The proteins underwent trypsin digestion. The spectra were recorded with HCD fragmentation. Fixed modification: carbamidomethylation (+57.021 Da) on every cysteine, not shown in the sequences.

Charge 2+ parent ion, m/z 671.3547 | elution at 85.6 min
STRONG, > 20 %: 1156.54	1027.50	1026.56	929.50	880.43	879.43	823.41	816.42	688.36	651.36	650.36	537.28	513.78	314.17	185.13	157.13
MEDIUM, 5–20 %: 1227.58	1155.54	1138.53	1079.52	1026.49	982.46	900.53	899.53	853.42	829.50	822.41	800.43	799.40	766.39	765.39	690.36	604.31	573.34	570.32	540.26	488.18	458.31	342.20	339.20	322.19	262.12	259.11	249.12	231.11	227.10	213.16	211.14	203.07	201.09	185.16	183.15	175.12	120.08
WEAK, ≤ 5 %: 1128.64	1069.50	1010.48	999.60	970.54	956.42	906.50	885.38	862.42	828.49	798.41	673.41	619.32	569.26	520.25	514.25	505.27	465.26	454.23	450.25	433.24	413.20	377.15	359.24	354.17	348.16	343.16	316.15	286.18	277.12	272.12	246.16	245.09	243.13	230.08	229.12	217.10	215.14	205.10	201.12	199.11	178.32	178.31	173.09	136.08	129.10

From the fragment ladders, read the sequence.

The precursor's neutral mass is 1340.695 Da, given m/z 671.3547 and charge 2+.

Stepping through the y ions from the C-terminus, beginning from water plus a proton (19.018):
y1 175.12: +156.10 = R
y2 246.16: +71.04 = A
y3 359.24: +113.08 = L/I
y4 458.31: +99.07 = V
y5 573.34: +115.03 = D
y6 688.36: +115.02 = D
y7 816.42: +128.06 = Q
y8 929.50: +113.08 = L/I
y9 1026.56: +97.06 = P
Difference between MH+ and the last y ion: 315.14 = an unassigned stretch

The b series goes from the N-terminus, and its starting value is a proton (1.007):
b2 203.07: +202.06 = a gap (could be A + M, or D + S, in either order)
b3 316.15: +113.08 = L/I
b4 413.20: +97.05 = P

What the steps support is (202.06 Da)LPLQDDVLAR; they leave the rest open. I and L are not distinguished.

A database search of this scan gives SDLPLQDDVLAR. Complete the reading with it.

202.06: SD, 202.059 by calculation
The whole peptide comes to 1340.694 Da, against 1340.695 measured.

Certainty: 99%
Fragment ions: 175.12 (y1+), 203.07 (b2+), 246.16 (y2+), 316.15 (b3+), 339.20 (int. PLQ), 359.24 (y3+), 413.20 (b4+), 454.23 (int. PLQD), 458.31 (y4+), 465.26 (y8++), 505.27 (y9-NH3++), 513.78 (y9++), 569.26 (int. PLQDD), 570.32 (y10++), 573.34 (y5+), 619.32 (y11-NH3++), 688.36 (y6+), 798.41 (y7-H2O+), 799.40 (y7-NH3+), 816.42 (y7+), 929.50 (y8+), 1026.56 (y9+), 1079.52 (b10-NH3+)
Probably mixed in: LAEFGGDISQFR, charge 2, m/z 670.34; its peaks: 185.13 (b2+), 314.17 (b3+), 322.19 (y2+), 450.25 (y3+), 537.28 (y4+), 650.36 (y5+), 765.39 (y6+), 822.41 (y7+), 879.43 (y8+), 1026.49 (y9+), 1155.54 (y10+)